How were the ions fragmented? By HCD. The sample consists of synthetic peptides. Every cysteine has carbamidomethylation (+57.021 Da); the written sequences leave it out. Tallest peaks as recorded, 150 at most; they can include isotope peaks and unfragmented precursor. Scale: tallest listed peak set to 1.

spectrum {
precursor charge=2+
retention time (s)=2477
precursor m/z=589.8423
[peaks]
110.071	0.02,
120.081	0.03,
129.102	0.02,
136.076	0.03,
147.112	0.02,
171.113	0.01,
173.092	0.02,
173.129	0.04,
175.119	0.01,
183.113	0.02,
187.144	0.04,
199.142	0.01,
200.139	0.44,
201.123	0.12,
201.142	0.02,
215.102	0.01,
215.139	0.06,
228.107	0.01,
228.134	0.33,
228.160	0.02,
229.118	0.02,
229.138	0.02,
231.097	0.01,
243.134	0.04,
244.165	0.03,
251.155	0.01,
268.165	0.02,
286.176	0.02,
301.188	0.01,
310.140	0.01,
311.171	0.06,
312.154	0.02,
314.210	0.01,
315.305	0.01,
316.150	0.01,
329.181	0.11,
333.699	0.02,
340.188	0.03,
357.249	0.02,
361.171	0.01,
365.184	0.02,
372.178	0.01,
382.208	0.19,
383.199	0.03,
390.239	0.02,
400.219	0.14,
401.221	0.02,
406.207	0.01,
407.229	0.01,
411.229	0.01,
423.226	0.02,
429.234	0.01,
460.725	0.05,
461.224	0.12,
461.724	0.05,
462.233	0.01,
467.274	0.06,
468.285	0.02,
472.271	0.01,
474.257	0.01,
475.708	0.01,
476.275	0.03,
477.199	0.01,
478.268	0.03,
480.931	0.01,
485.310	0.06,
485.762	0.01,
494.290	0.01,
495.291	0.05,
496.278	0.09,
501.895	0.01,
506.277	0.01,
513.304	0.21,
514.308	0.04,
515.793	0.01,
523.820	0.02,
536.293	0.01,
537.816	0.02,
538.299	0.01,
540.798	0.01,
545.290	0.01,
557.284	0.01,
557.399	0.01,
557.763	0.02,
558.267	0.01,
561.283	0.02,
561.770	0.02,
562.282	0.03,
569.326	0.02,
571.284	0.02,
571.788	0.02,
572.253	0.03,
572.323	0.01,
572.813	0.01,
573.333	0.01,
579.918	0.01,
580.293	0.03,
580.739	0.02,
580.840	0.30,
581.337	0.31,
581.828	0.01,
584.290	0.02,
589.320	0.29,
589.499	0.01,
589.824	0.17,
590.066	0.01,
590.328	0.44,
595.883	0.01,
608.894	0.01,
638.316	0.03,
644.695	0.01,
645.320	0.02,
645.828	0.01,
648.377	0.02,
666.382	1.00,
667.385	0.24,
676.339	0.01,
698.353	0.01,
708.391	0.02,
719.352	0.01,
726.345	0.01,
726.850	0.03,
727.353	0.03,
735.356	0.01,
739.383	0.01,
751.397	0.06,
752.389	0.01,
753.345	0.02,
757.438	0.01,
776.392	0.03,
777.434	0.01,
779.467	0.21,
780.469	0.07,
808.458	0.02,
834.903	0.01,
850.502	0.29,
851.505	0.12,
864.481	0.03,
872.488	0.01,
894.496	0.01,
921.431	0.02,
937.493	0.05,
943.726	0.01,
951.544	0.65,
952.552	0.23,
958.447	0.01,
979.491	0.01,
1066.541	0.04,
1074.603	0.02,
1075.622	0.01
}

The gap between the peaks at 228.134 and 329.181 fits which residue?
The spacing of 101.047 matches threonine (T), whose residue mass is 101.048.

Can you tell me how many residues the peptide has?
11 residues in total.

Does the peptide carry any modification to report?
No, none.

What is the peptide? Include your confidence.
#1 NLTALPPDLPK | firm, 99%

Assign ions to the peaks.
ion	m/z
y1-H2O	129.102
y1	147.112
int. TA	173.092
int. LT-CO	187.144
a2	200.139
int. DL-CO	201.123
a2 isotope	201.142
int. LT	215.139
b2	228.134
int. DL	229.118
b2 isotope	229.138
y2	244.165
int. LTA-H2O	268.165
int. LTA	286.176
a3	301.188
int. PPD	310.140
b3-H2O	311.171
b3-NH3	312.154
b3	329.181
y6^2+	333.699
y3	357.249
b4-H2O	382.208
y7^2+	390.239
b4	400.219
b4 isotope	401.221
int. LPPD	423.226
y9-H2O^2+	467.274
y4	472.271
y9^2+	476.275
a5	485.310
b5-H2O	495.291
b5-NH3	496.278
b5	513.304
b5 isotope	514.308
y10-H2O^2+	523.820
y5	569.326
precursor-H2O^2+	580.840
precursor-NH3^2+	581.337
y6-H2O	648.377
y6	666.382
y6 isotope	667.385
y7	779.467
y7 isotope	780.469
y8	850.502
y8 isotope	851.505
y9	951.544
y9 isotope	952.552

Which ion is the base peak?
m/z 666.382 is assigned as y6, that is, the last 6 residues (PPDLPK), charge 1+.

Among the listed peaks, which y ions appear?
y1, y2, y3, y4, y5, y6, y7, y8 and y9.

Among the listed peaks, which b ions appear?
b2, b3, b4 and b5.